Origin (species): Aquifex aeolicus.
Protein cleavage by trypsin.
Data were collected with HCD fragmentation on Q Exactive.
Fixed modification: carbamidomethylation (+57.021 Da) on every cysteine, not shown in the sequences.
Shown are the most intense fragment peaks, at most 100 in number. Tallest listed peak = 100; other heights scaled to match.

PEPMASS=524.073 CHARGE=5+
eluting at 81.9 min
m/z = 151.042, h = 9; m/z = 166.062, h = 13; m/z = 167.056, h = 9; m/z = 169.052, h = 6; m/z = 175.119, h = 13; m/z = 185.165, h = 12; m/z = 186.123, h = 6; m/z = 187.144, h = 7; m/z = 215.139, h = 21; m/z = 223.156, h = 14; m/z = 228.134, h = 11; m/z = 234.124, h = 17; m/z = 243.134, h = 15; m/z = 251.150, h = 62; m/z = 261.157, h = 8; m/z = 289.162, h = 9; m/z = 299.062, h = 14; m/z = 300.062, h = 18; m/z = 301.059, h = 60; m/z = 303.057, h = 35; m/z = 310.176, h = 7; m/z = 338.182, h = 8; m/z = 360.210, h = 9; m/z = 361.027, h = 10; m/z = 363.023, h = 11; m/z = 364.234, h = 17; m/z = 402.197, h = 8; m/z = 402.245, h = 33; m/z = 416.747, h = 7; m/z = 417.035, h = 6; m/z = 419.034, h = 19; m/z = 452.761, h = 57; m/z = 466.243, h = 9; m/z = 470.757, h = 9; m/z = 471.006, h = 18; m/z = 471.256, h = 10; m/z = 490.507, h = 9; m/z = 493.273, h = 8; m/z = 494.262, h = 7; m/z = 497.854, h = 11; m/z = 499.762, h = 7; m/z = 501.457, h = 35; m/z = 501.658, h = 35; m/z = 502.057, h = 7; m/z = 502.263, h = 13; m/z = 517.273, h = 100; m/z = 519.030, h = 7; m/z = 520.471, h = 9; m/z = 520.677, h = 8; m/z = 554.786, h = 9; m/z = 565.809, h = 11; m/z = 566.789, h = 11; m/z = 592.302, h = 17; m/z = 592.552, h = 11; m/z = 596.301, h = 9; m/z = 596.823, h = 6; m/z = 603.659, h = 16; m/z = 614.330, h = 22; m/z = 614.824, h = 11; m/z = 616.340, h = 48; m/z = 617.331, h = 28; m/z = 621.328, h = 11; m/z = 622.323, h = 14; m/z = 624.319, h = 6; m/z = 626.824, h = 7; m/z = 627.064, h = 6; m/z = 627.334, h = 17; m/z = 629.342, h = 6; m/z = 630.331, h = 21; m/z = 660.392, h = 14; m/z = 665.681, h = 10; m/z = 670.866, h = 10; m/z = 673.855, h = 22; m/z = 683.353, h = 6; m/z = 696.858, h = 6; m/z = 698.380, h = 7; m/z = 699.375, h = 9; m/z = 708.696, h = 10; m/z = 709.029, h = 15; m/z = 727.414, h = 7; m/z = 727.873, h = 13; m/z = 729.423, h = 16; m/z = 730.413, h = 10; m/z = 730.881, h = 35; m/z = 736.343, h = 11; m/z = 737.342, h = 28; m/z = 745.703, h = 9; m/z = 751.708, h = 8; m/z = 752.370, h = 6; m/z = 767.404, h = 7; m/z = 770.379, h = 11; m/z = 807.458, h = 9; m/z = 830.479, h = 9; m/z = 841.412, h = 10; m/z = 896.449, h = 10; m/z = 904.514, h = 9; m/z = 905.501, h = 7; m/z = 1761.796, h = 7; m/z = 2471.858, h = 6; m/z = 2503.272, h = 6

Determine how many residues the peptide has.
It has 23 residues.

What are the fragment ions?
175.119 y1, 289.162 y2, 402.245 y3, 517.273 y4, 616.340 y5, 729.423 y6, 830.479 y7, 565.809 y10^2+, 630.331 y11^2+, 466.243 y12^3+, 603.659 y16^3+, 627.334 y17^3+, 665.681 y18^3+, 708.696 y19^3+, 751.708 y20^3+, 2503.272 y22, 501.457 y22^5+, 251.150 b2, 364.234 b3, 493.273 b4, 622.323 b5, 737.342 b6, 596.301 b16^3+, 621.328 y11-H2O^2+, 223.156 a2, 520.471 parent-H2O^5+, 520.677 parent-NH3^5+, 402.197 int(GDKT), 501.658 y22^5+ isotope, 709.029 y19^3+ isotope

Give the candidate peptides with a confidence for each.
- LHIEEDAGKNIHEGDKTLVDLNR (confidence 0.99)